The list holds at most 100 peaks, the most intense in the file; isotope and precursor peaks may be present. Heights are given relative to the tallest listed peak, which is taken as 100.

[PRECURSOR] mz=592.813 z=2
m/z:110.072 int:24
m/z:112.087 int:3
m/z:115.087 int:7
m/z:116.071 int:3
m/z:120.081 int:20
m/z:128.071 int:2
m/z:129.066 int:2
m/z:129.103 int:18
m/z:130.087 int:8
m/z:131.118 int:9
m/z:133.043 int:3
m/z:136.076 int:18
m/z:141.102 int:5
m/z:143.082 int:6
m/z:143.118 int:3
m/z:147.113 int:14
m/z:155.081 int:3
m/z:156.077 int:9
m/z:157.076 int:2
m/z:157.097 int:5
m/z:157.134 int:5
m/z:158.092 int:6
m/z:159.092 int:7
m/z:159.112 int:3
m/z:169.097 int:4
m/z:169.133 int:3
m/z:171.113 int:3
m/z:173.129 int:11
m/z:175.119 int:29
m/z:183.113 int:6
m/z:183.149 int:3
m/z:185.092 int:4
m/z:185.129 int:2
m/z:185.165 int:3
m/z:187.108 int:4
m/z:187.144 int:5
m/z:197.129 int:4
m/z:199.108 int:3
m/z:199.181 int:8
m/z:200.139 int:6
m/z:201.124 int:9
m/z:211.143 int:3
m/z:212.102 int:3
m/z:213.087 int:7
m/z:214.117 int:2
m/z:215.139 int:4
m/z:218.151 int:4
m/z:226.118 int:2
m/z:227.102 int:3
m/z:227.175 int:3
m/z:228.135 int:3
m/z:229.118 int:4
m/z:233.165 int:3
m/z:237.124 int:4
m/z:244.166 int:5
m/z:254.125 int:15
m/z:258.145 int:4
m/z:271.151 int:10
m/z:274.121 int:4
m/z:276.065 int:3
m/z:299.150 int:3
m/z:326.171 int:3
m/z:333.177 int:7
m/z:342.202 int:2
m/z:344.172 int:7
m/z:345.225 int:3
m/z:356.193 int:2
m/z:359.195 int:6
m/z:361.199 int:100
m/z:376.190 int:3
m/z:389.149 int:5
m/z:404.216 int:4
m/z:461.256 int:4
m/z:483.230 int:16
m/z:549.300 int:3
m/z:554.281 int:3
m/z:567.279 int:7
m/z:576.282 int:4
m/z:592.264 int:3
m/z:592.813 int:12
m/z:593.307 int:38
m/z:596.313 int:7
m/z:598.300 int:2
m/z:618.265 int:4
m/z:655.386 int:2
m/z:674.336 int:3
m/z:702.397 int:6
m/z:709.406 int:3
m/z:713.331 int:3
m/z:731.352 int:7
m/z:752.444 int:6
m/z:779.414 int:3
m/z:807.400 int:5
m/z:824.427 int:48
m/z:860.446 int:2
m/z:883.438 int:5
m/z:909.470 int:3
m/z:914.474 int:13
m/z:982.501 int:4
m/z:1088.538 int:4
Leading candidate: NRPDLIDWR [0.99]
Modifications: none; Elemental formula: C52H81N17O15; Calculated mass: 1183.6098 Da; Explained intensity: 40%; Observed mass: 1183.611 Da
Matched peaks:
361.199,y2
824.427,b7
175.119,y1
483.230,b4
254.125,b2-NH3
914.474,y7
592.813,precursor++
271.151,b2
159.092,imm(W)
344.172,y2-NH3
596.313,b5
702.397,y5
158.092,y1-NH3
807.400,b7-NH3
554.281,internal PDLID
326.171,internal PDL
112.087,imm(R-NH3)
709.406,b6
342.202,internal DLI

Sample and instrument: The study's record names Spodoptera frugiperda and Trichoplusia ni. The sample: strain: Sf21; material: cells; extract: tryptic peptides, high pH reversed-phase prefractionated; method: MaxQuant Andromeda peak list, HCD FTMS. Protease used: trypsin. Peaks come from MaxQuant's processed lists, in which most multiply charged fragments are given as 1+.